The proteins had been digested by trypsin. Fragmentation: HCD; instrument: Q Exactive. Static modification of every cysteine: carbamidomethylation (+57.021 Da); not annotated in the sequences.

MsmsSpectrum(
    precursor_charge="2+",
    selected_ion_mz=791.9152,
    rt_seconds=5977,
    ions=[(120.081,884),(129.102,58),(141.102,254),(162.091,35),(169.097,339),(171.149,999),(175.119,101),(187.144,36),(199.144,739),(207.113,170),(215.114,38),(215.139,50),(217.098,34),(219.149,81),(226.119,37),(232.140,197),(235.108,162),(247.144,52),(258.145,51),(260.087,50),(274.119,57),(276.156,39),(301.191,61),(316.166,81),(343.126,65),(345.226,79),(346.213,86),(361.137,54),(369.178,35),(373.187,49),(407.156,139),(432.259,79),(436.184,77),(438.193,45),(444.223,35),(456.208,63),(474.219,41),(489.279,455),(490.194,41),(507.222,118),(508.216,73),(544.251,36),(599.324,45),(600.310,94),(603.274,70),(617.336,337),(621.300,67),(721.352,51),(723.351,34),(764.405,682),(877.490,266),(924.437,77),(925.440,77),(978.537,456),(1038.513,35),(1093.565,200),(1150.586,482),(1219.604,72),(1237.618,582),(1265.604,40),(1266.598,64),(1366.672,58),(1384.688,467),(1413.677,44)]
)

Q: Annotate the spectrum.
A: y1 +R = 175.119, y2 +G = 232.140, y3 +I = 345.226, y4 +S = 432.259, y5 +G = 489.279, y6 +Q = 617.336, y7 +F = 764.405, y8 +L = 877.490, y9 +T = 978.537, y10 +D = 1093.565, y11 +G = 1150.586, y12 +S = 1237.618, y13 +F = 1384.688, b2 +VV = 199.144, b3 +F = 346.213, y2-NH3 = 215.114, y6-H2O = 599.324, y6-NH3 = 600.310, y12-H2O = 1219.604, y13-H2O = 1366.672, a2 = 171.149, internal-TL-CO = 187.144, internal-FS-CO = 207.113, internal-TL = 215.139, internal-FS-H2O = 217.098, internal-VF-CO = 219.149, internal-FS = 235.108, internal-VF = 247.144, internal-GSI = 258.145, internal-SGD = 260.087, internal-SGDT = 361.137, internal-FSGD = 407.156, immonium F = 120.081

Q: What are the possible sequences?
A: VVFSGDTLFQGSIGR
Chance of being right: 0.99

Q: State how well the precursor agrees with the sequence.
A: Taking 791.9148 as the calculated m/z, the error equals +0.5 ppm.